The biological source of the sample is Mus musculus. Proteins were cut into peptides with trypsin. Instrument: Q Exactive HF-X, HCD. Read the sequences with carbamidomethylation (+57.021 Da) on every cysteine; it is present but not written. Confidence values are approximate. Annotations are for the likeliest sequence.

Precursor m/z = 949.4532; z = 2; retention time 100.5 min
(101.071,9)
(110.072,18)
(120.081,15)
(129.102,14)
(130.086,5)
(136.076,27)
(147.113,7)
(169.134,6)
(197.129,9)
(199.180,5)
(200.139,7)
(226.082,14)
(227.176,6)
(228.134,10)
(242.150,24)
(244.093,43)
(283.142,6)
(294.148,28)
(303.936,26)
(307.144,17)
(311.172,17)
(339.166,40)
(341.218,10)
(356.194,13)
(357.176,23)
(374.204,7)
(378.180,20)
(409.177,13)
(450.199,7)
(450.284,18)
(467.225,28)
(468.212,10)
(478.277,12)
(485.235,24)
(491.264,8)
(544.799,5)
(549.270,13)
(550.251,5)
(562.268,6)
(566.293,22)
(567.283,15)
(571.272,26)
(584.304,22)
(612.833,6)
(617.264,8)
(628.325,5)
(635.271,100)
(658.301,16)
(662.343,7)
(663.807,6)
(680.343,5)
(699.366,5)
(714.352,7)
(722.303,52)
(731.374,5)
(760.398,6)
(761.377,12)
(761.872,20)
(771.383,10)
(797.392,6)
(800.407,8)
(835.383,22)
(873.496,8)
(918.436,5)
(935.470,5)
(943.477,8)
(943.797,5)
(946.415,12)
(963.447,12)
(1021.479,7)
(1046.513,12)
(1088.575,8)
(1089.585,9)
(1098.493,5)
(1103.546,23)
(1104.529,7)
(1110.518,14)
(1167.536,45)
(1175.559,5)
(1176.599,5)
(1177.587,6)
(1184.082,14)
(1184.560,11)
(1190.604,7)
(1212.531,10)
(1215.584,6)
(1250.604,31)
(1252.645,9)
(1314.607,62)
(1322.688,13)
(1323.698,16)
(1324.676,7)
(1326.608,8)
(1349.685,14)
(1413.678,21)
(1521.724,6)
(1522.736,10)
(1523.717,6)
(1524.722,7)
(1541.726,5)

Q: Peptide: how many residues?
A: Its length is 16 residues.

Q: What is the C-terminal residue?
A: Lysine, K.

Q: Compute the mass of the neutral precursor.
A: 1896.892 Da, i.e. (m/z − 1.00728) × 2.

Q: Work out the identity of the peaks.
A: 147.113 y1+ +K | 294.148 y2+ +M(ox) | 409.177 y3+ +D | 635.271 y5+ +PE | 722.303 y6+ +S | 835.383 y7+ +L | 963.447 y8+ +Q | 1110.518 y9+ +F | 1167.536 y10+ +G | 1314.607 y11+ +F | 1413.678 y12+ +V | 1541.726 y13+ +Q | 244.093 b2+ +EN | 357.176 b3+ +L | 485.235 b4+ +Q | 584.304 b5+ +V | 731.374 b6+ +F | 935.470 b8+ +GF | 1176.599 b10+ +QL | 129.102 y1-H2O+ | 130.086 y1-NH3+ | 571.272 y5-CH4SO+ | 617.264 y5-H2O+ | 658.301 y6-CH4SO+ | 771.383 y7-CH4SO+ | 946.415 y8-NH3+ | 1046.513 y9-CH4SO+ | 1250.604 y11-CH4SO+ | 1523.717 y13-H2O+ | 1524.722 y13-NH3+ | 226.082 b2-H2O+ | 339.166 b3-H2O+ | 467.225 b4-H2O+ | 468.212 b4-NH3+ | 566.293 b5-H2O+ | 567.283 b5-NH3+ | 714.352 b6-NH3+ | 918.436 b8-NH3+ | 200.139 internal-NL-CO | 228.134 internal-NL | 242.150 internal-LQ | 341.218 internal-LQV | 356.194 internal-NLQ | 101.071 imm Q | 120.081 imm F

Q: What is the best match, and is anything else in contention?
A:
1) ENLQVFGFQLSPEDM(ox)K [secure, 99%]

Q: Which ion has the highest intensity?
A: The ion observed at m/z 635.271 is y5+. It represents the last 5 residues (PEDMK), charge 1+.